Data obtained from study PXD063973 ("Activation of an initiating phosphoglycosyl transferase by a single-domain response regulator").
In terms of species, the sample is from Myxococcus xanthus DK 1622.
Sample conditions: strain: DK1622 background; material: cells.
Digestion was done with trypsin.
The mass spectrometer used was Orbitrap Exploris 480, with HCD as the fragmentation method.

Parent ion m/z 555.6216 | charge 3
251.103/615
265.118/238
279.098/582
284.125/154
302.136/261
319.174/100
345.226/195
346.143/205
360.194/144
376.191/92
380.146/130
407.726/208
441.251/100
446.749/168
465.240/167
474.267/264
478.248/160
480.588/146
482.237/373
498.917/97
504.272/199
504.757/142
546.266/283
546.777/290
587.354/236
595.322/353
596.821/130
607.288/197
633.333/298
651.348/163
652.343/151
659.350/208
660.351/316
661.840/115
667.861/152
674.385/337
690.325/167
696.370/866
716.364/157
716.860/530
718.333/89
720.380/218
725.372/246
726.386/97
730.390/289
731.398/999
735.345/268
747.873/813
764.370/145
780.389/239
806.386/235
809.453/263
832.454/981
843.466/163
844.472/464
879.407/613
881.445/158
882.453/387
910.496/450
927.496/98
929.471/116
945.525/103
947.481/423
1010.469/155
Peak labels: 747.873 = y13(2+) | 674.385 = y7 | 659.350 = y12-17(2+) | 667.861 = y12(2+) | 498.917 = y13(3+)
Peptide call: AVC[Carbamidomethyl]DFIREEAAGAKK
Estimated confidence: 60%
Precursor neutral mass: 1663.843 Da
Further peaks fit a co-eluting peptide: MVDMGSLGSGR (2+), giving 319.174 = y3 | 346.143 = b3 | 633.333 = y7 | 764.370 = y8